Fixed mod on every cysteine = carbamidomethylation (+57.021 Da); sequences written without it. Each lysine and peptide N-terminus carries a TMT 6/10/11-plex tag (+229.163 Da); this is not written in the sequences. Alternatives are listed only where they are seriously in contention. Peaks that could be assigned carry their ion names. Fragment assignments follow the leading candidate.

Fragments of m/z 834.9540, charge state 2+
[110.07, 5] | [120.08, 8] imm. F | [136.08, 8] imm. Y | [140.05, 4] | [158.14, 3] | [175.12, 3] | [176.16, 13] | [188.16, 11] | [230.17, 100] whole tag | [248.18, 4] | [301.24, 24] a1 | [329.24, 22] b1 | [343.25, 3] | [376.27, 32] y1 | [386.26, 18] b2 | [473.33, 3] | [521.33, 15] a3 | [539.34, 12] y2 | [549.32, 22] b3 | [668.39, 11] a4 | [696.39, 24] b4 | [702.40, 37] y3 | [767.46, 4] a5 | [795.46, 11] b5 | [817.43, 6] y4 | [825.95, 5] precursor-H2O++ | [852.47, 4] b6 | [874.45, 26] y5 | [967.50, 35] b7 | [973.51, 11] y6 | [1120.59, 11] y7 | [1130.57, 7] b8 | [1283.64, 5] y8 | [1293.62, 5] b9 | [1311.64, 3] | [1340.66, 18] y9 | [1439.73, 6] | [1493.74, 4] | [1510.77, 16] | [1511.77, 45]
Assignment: VGYFVGDYYK
Probability correct: 99%
Other contenders: none in contention
Mods: only the fixed ones
Elemental formula: C76[13C]8H119N13[15N]2O20
Backbone bonds with an ion: 9 of 9
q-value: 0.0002
Observed mass: 1667.893 Da
Order not fixed by the main ion series: none

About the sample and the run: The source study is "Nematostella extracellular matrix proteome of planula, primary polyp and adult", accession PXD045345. Taxon: Nematostella vectensis. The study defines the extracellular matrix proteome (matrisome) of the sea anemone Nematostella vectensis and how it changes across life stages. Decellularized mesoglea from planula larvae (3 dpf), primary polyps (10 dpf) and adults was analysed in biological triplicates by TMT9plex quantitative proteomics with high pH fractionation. Recorded for this sample: material: decellularized mesoglea (extracellular matrix). The sample was digested using trypsin. Acquisition instrument: Q Exactive.